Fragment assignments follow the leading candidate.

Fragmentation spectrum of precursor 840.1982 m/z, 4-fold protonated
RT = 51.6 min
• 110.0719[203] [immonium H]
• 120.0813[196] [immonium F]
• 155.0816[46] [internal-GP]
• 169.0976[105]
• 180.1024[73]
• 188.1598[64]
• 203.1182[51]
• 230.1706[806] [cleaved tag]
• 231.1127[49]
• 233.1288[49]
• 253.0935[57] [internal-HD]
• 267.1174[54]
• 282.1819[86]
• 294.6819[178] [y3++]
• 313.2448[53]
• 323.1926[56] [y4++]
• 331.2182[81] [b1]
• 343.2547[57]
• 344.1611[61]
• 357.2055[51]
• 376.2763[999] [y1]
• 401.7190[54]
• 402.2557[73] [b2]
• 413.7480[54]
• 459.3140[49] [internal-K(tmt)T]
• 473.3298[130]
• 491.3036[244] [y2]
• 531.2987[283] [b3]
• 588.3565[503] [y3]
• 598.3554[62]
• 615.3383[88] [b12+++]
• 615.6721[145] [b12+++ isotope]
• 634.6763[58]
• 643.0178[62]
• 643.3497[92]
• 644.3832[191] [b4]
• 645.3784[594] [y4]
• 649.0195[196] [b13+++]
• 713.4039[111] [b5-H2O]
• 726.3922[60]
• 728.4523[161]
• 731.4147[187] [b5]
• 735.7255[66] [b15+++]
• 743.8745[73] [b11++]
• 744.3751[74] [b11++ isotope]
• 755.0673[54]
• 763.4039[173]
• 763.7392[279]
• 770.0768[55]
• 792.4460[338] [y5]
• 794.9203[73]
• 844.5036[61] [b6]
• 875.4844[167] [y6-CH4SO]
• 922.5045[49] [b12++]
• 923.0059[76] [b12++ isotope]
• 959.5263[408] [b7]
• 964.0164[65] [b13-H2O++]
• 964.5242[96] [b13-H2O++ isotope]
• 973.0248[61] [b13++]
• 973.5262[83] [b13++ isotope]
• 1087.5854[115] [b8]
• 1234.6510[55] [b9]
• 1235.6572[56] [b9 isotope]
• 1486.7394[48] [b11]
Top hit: (tmt)-TAELSLDQFHDK(tmt)TPYTIM(ox)FGPDK(tmt), 99%
Elemental formula: C144[13C]12H240N31[15N]3O45S
Calculated mass: 3356.7571 Da
Intensity explained: 77%
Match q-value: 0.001
Protein match: Calnexin (Canx, P35564)
Species: Mus musculus
Neutral mass: 3356.764 Da

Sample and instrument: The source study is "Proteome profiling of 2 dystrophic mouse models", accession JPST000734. The material is from Mus musculus. Recorded for this sample: strain: C57BL/6 background; material: tibialis anterior muscle; health: mixed: healthy and Duchenne muscular dystrophy models; time: 16 weeks of age; multiplexed genotypes: wild type, mdx, mdx52 (3 mice each); fraction: IEF fraction 54. The proteins underwent trypsin digestion. Instrument used: Q Exactive. Fragmentation used: HCD.